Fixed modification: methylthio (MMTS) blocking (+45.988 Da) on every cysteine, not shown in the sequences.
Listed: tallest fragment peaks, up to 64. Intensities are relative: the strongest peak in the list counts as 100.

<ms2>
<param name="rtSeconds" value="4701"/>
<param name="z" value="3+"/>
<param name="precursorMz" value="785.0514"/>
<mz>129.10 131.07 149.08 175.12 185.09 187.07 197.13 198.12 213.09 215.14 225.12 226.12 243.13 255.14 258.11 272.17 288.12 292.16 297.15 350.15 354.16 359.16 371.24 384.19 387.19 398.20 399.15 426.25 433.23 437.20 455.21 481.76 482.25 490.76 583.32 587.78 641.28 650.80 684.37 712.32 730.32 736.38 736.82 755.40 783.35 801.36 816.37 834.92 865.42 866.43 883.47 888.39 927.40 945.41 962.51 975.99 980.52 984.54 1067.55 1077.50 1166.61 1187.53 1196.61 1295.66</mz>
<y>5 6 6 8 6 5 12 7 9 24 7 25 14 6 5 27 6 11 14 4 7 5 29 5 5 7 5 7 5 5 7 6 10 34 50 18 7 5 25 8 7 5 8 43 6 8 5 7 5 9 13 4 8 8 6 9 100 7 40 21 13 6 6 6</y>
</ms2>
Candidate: EIETGEAASGLEVSPQATPDVPR (99%)
Modifications: none
Formula: C99H161N27O39
Calculated mass: 2352.1445 Da
Mass error: -5.1 ppm
Share of listed intensity explained: 83%
Bond coverage: 16 of 22
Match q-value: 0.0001
Order not fixed by the main ion series: E1-I2, E3-A7, P19-D20
Fragment matches:
175.12 → y1
272.17 → y2
371.24 → y3
583.32 → y5
292.16 → y5++
684.37 → y6
755.40 → y7
883.47 → y8
980.52 → y9
490.76 → y9++
1067.55 → y10
1166.61 → y11
1295.66 → y12
243.13 → b2
730.32 → b7
801.36 → b8
888.39 → b9
945.41 → b10
1187.53 → b12
255.14 → y2-NH3
866.43 → y8-NH3
433.23 → y8-H2O++
962.51 → y9-H2O
481.76 → y9-H2O++
482.25 → y9-NH3++
225.12 → b2-H2O
354.16 → b3-H2O
455.21 → b4-H2O
641.28 → b6-H2O
712.32 → b7-H2O
783.35 → b8-H2O
927.40 → b10-H2O
215.14 → a2
185.09 → int(SP)
187.07 → int(GE)
197.13 → int(VP)
198.12 → int(PQ-CO)
213.09 → int(PD)
226.12 → int(PQ)
258.11 → int(GEA)
288.12 → int(ETG)
297.15 → int(PQA)
359.16 → int(TGEA)
384.19 → int(SPQA)
387.19 → int(SGLE)
398.20 → int(PQAT)

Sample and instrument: The sample comes from Marchantia polymorpha. Digestion protease: trypsin. The spectra come from Orbitrap Exploris 480, and fragmentation was by HCD.